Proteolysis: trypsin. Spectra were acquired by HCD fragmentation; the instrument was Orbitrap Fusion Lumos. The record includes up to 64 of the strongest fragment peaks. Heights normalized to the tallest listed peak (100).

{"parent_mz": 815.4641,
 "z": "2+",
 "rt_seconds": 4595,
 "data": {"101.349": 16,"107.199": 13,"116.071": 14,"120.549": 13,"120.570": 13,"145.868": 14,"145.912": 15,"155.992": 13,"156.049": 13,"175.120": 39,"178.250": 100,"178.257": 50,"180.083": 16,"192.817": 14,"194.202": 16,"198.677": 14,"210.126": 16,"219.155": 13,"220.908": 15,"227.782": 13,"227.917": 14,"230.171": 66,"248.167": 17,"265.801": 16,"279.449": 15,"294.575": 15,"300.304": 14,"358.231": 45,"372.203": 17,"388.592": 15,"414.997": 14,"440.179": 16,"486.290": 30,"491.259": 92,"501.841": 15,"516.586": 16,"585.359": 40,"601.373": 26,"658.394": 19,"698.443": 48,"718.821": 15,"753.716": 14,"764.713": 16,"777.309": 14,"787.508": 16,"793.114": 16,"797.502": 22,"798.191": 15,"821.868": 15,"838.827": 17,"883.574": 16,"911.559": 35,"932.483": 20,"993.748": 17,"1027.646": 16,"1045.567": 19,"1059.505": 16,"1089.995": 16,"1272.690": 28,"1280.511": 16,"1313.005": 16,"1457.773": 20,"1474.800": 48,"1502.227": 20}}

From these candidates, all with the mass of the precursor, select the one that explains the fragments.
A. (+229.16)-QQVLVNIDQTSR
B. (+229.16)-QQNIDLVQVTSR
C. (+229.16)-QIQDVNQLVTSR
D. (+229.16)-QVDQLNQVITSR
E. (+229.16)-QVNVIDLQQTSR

(+229.16)-QQVLVNIDQTSR, candidate A. Matched b and y ions stand at 10 for A, 4 for B, 3 for C, 3 for D and 4 for E.

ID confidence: very strong
Ions assigned: y1 = 175.120; tag ion = 230.171; b1 = 358.231; b2 = 486.290; y4 = 491.259; b3 = 585.359; b4 = 698.443; b6 = 911.559; y8 = 932.483; y9 = 1045.567; y11 = 1272.690